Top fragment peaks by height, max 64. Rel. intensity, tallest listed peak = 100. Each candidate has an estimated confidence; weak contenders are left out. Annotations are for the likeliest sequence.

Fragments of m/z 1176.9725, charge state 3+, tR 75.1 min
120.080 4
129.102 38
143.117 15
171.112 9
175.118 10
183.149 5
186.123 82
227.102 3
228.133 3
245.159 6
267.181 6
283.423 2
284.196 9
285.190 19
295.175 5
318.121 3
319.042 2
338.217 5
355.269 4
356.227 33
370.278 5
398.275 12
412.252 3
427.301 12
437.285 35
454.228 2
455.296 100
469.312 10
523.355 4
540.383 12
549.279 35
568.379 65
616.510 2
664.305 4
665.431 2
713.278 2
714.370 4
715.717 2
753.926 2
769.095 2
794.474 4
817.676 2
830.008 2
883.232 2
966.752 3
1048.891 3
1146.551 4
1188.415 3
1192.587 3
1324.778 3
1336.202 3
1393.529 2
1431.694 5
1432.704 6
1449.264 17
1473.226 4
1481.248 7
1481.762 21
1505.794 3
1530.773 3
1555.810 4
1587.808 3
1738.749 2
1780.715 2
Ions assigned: 120.08 = imm(F), 143.12 = a2, 171.11 = b2, 175.12 = y1, 186.12 = internal GK, 227.10 = internal PE, 228.13 = b3, 285.19 = internal VGK, 318.12 = y2-NH3, 338.22 = b4-H2O, 356.23 = b4, 398.28 = internal GKVI, 427.30 = a5, 437.29 = b5-H2O, 454.23 = internal PELN, 455.30 = b5, 540.38 = a6, 549.28 = y4, 568.38 = b6, 664.31 = y5, 665.43 = b7, 794.47 = b8, 1449.26 = y27-CH4SO 2+, 1481.25 = y27 2+, 1530.77 = y14
Proposed peptide: AVGKVIPELNGKLTGM[Oxidation]AFRVPTANVSVVDLTC[Carbamidomethyl]R, probability 90%
Modified residues: oxidation on M16 and carbamidomethylation on C32; Theoretical neutral mass: 3527.8956 Da; Precursor mass error: +0.0 ppm; Source protein: Glyceraldehyde-3-phosphate dehydrogenase (GAPDH, P04406)

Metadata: Taxon: Homo sapiens. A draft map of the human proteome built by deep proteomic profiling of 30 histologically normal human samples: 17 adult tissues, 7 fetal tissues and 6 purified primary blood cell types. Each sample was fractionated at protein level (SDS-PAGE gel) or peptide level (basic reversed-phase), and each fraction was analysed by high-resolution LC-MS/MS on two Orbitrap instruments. Conditions of this sample: clinical group: histologically normal; time: adult; material: rectum; extract: basic reversed-phase peptide fractionation; method: basic reversed-phase fractionation, LTQ Orbitrap Elite; fraction: 06. Peptides were produced with trypsin as the protease. Precursors were fragmented using HCD.